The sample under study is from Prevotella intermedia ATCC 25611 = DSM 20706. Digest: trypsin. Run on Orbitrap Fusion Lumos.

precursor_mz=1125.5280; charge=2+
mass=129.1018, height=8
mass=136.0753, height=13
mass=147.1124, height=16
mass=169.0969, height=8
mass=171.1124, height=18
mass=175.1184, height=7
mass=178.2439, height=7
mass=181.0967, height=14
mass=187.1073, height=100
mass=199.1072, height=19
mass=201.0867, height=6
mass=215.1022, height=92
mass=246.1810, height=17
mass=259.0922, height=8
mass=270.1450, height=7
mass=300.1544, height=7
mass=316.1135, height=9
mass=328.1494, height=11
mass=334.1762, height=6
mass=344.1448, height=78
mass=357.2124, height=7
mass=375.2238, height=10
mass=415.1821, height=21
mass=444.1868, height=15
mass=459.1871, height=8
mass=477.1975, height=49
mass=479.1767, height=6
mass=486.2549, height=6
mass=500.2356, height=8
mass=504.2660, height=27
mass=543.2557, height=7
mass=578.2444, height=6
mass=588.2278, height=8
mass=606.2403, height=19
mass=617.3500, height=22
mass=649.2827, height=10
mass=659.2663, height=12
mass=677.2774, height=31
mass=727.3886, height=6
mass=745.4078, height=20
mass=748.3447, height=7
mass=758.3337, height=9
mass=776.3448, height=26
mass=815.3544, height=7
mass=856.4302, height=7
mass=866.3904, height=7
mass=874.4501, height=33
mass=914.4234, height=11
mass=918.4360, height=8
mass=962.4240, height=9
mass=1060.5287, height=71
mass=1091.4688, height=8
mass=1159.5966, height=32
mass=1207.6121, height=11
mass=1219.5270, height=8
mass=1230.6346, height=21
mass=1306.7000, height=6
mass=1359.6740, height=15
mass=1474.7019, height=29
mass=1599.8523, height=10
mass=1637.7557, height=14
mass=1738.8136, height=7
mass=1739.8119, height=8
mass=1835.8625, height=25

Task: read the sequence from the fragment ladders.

Precursor (2+) at m/z 1125.5280: neutral mass 2249.041 Da.

y series from the C-terminal end, starting value H2O + H+ (19.018):
y1 147.1124: +128.0946 = K
y2 246.1810: +99.0686 = V
y3 375.2238: +129.0428 = E
y4 504.2660: +129.0422 = E
y5 617.3500: +113.0840 = L/I
y6 745.4078: +128.0578 = Q
y7 874.4501: +129.0423 = E
y8 1060.5287: +186.0786 = W
y9 1159.5966: +99.0679 = V
y10 1230.6346: +71.0380 = A
y11 1359.6740: +129.0394 = E
y12 1474.7019: +115.0279 = D
y13 1637.7557: +163.0538 = Y
y14 1738.8136: +101.0579 = T
y15 1835.8625: +97.0489 = P
From the last y ion to the intact peptide (MH+): 414.19 = an unread stretch

Stepping through the b ions from the N-terminus, beginning from a proton (1.007):
b2 215.1022: +214.0949 = tentatively D + V, order unknown
b3 344.1448: +129.0426 = E
b4 415.1821: +71.0373 = A
b(n) 776.3448: +361.1627 = an unread stretch

Partial sequence: [214.0949]EAPTYDEAVWEQLEEVK. Leu and Ile weigh the same, so both are written L.

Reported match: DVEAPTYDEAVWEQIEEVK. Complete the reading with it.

214.0949: DV, 214.095 by calculation
Calculated mass 2249.038 Da; observed 2249.041 Da.

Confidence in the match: confident, 99%
Peak assignments: 147.1124 [y1], 246.1810 [y2], 375.2238 [y3], 504.2660 [y4], 617.3500 [y5], 745.4078 [y6], 874.4501 [y7], 1060.5287 [y8], 1159.5966 [y9], 1230.6346 [y10], 1359.6740 [y11], 1474.7019 [y12], 1637.7557 [y13], 1738.8136 [y14], 1835.8625 [y15], 918.4360 [y15(2+)], 215.1022 [b2], 344.1448 [b3], 415.1821 [b4], 776.3448 [b7], 129.1018 [y1-H2O], 357.2124 [y3-H2O], 486.2549 [y4-H2O], 758.3337 [b7-H2O], 187.1073 [a2], 748.3447 [a7], 169.0969 [int. AP], 171.1124 [int. AV], 181.0967 [int. PT-H2O], 199.1072 [int. PT], 201.0867 [int. EA], 259.0922 [int. EE], 270.1450 [int. APT], 300.1544 [int. VEA], 316.1135 [int. DEA], 444.1868 [int. WEQ], 477.1975 [int. PTYD], 479.1767 [int. YDEA], 500.2356 [int. EQIE], 543.2557 [int. VWEQ], 606.2403 [int. PTYDE], 677.2774 [int. PTYDEA], 136.0753 [Imm-Y], 1739.8119 [y14 isotope]